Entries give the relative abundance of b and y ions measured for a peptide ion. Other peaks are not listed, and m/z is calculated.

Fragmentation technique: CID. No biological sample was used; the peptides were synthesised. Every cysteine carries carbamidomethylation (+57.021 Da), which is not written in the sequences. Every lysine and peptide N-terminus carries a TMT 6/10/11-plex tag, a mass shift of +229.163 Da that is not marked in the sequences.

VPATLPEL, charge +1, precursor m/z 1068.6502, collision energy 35
```
  (329.239,120) [b1]
  (358.197,90) [y3]
  (471.281,20) [y4]
  (497.328,80) [b3]
  (598.376,330) [b4]
  (711.460,999) [b5]
  (740.419,480) [y7]
  (808.513,10) [b6]
  (937.556,160) [b7]
```

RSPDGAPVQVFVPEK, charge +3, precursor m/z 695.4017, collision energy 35
```
  (301.689,70) [y3++]
  (343.195,170) [b4++]
  (351.223,10) [y4++]
  (376.276,110) [y1]
  (407.224,10) [b6++]
  (455.751,20) [b7++]
  (473.303,20) [b2]
  (474.292,20) [y6++]
  (505.318,100) [y2]
  (569.314,290) [b9++]
  (570.356,150) [b3]
  (587.855,30) [y8++]
  (602.371,999) [y3]
  (618.849,559) [b10++]
  (636.382,10) [y9++]
  (671.900,20) [y10++]
  (685.383,120) [b4]
  (701.440,120) [y4]
  (742.405,789) [b5]
  (790.443,20) [b13++]
  (806.451,10) [y13++]
  (813.442,50) [b6]
  (848.508,170) [y5]
  (849.967,60) [y14++]
  (854.965,40) [b14++]
  (947.576,40) [y6]
  (1009.563,30) [b8]
  (1075.635,10) [y7]
  (1137.621,20) [b9]
  (1236.690,30) [b10]
  (1383.758,10) [b11]
  (1399.815,40) [y11]
  (1482.827,30) [b12]
```

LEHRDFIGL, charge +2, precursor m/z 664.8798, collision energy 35
```
  (343.254,150) [b1]
  (383.232,60) [b4++]
  (440.746,999) [b5++]
  (449.276,20) [y4]
  (472.297,559) [b2]
  (493.756,30) [y8++]
  (514.280,320) [b6++]
  (564.303,30) [y5]
  (570.822,509) [b7++]
  (599.333,659) [b8++]
  (609.356,180) [b3]
  (720.404,60) [y6]
  (765.457,20) [b4]
  (857.463,609) [y7]
  (880.484,70) [b5]
  (986.505,210) [y8]
  (1027.552,20) [b6]
  (1140.636,20) [b7]
```

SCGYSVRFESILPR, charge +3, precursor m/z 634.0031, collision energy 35
```
  (272.172,80) [y2]
  (317.202,40) [b1]
  (385.256,60) [y3]
  (431.245,20) [y7++]
  (477.233,50) [b2]
  (498.340,90) [y4]
  (509.296,110) [y8++]
  (520.263,270) [b7++]
  (534.254,150) [b3]
  (558.830,90) [y9++]
  (585.372,579) [y5]
  (593.797,150) [b8++]
  (602.346,759) [y10++]
  (658.319,490) [b9++]
  (683.878,70) [y11++]
  (697.318,420) [b4]
  (701.835,460) [b10++]
  (712.388,60) [y12++]
  (714.414,230) [y6]
  (758.377,749) [b11++]
  (784.350,270) [b5]
  (792.404,500) [y13++]
  (814.919,999) [b12++]
  (861.483,400) [y7]
  (863.445,400) [b13++]
  (883.418,70) [b6]
  (1186.588,40) [b8]
  (1515.746,10) [b11]
```

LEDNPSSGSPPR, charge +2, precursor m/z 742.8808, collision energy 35
```
  (343.254,80) [b1]
  (369.224,70) [y3]
  (456.257,20) [y4]
  (472.297,120) [b2]
  (513.278,30) [y5]
  (587.324,999) [b3]
  (600.310,30) [y6]
  (687.342,30) [y7]
  (701.367,180) [b4]
  (784.395,190) [y8]
  (798.419,10) [b5]
  (885.452,40) [b6]
  (898.438,889) [y9]
  (972.484,20) [b7]
  (1013.465,120) [y10]
  (1029.505,40) [b8]
  (1116.537,180) [b9]
  (1142.507,110) [y11]
  (1310.643,20) [b11]
```

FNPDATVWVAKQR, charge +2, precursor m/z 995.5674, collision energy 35
```
  (377.239,200) [b1]
  (491.282,440) [b2]
  (508.814,20) [y6++]
  (558.348,10) [y7++]
  (588.334,60) [b3]
  (644.390,290) [y9++]
  (660.435,80) [y3]
  (701.904,10) [y10++]
  (703.361,999) [b4]
  (731.473,220) [y4]
  (750.430,160) [y11++]
  (774.398,180) [b5]
  (807.452,150) [y12++]
  (830.541,180) [y5]
  (844.482,90) [b11++]
  (875.446,140) [b6]
  (908.512,90) [b12++]
  (974.514,260) [b7]
  (1016.620,300) [y6]
  (1115.689,130) [y7]
  (1160.594,90) [b8]
  (1216.736,170) [y8]
  (1259.662,100) [b9]
  (1287.773,829) [y9]
  (1330.699,40) [b10]
  (1402.800,40) [y10]
  (1499.853,470) [y11]
  (1613.896,190) [y12]
  (1687.957,10) [b11]
  (1816.016,70) [b12]
```